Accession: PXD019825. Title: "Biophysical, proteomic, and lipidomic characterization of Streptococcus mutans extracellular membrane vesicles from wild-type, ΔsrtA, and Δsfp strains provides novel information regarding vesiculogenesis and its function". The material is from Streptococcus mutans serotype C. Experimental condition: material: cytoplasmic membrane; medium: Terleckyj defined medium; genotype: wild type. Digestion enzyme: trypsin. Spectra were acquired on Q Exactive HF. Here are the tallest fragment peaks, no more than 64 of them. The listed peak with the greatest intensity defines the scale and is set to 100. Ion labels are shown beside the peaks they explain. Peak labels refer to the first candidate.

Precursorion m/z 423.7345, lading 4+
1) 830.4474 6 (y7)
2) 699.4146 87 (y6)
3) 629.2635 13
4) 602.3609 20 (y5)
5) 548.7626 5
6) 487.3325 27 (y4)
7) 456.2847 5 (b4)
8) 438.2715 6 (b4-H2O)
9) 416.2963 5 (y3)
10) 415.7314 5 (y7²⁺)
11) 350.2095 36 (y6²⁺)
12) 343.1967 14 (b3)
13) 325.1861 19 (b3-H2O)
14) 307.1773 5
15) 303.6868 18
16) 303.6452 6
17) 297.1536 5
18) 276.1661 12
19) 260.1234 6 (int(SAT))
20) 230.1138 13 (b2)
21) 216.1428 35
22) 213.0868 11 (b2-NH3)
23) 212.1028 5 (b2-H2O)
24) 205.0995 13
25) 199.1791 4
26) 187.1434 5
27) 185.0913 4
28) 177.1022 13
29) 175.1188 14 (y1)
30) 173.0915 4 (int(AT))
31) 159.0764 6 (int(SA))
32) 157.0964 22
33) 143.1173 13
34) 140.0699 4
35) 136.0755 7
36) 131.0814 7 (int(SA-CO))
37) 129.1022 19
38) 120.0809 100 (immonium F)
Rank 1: QTLLFSATMPDAIKR
Confidence: 0.99
Mods: none | Formula: C75H126N20O22S | Error: +0.7 ppm | Matched intensity: 66% | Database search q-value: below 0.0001 | From protein: DEAD-box ATP-dependent RNA helicase CshA (cshA, A0AAX1K0W5) | Measured neutral mass: 1690.909 Da | Order not shown by the fragments: Q1-T2, F5-T8, I13-K14